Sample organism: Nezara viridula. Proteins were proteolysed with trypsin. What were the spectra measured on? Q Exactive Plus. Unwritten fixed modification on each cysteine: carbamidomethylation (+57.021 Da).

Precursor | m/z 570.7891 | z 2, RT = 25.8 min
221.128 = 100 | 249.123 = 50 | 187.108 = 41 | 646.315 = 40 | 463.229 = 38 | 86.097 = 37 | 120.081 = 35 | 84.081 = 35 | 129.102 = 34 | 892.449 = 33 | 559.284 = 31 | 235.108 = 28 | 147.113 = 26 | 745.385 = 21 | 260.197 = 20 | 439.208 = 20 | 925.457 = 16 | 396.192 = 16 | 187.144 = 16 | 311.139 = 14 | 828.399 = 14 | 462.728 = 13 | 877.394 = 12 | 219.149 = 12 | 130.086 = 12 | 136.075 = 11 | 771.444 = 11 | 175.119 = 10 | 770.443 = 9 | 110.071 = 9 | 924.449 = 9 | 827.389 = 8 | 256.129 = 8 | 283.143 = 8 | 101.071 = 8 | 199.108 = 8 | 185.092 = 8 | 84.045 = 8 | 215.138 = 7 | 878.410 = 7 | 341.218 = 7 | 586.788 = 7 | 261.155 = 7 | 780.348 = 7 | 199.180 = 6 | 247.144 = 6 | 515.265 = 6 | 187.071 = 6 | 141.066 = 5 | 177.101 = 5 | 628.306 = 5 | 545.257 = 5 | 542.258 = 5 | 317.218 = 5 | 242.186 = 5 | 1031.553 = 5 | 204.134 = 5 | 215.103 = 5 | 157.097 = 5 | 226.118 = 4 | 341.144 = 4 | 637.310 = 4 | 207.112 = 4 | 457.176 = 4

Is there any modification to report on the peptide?
Negative.

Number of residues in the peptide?
10 amino acid residues.

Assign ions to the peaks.
84.08: imm(K-NH3), 120.08: imm(F), 129.10: y1-H2O, 130.09: y1-NH3, 147.11: y1, 221.13: a2, 249.12: b2, 261.16: y2, 396.19: b3, 542.26: y5-NH3, 559.28: y5, 628.31: y6-H2O, 646.32: y6, 745.39: y7, 892.45: y8

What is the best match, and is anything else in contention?
TFFVSPSNNK
Estimated confidence: 0.99

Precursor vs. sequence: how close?
+2.2 ppm, based on a calculated m/z of 570.7878.

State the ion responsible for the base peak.
The ion observed at m/z 221.128 is a2. It represents the first 2 residues (TF), charge 1+, minus CO.

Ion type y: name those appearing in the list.
y1, y2, y5, y6, y7 and y8.